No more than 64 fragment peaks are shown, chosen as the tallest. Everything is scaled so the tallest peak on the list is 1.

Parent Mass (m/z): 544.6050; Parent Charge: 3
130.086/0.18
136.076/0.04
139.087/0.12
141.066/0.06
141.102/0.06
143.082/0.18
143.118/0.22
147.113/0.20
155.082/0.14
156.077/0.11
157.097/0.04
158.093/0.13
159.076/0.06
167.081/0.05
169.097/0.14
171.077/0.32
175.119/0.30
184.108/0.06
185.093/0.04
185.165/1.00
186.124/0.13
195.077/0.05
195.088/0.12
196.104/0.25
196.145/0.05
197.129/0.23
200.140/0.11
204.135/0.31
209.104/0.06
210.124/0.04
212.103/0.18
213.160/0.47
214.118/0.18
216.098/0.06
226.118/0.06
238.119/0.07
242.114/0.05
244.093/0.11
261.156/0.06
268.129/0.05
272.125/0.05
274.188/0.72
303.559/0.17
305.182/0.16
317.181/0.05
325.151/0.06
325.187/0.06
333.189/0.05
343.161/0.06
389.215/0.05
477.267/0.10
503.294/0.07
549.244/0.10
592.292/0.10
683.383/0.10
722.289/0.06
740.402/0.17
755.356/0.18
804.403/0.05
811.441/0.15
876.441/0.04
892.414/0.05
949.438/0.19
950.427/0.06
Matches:
  VLVNEQGHYDATTGK (99%)
Modified residues: none | Precursor error: -1.2 ppm | Share of listed intensity explained: 38% | Bond coverage: 9 of 14 | Residues whose order the peaks leave open: V1-L2, V3-Q6, A11-T12
What each peak is: 185.165 [a(2)], 213.160 [b(2)], 204.135 [y(2)], 147.113 [y(1)], 949.438 [y(9)], 755.356 [y(7)], 130.086 [y(1)-17], 740.402 [b(7)], 305.182 [y(3)], 186.124 [y(2)-18], 477.267 [y(5)], 592.292 [y(6)], 325.151 [internal VNE-18], 343.161 [internal VNE], 892.414 [y(8)], 136.076 [imm(Y)]

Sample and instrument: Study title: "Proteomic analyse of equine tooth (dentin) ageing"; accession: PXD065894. The sample originates from Equus caballus. The proteins underwent trypsin digestion. Recorded on Q Exactive HF.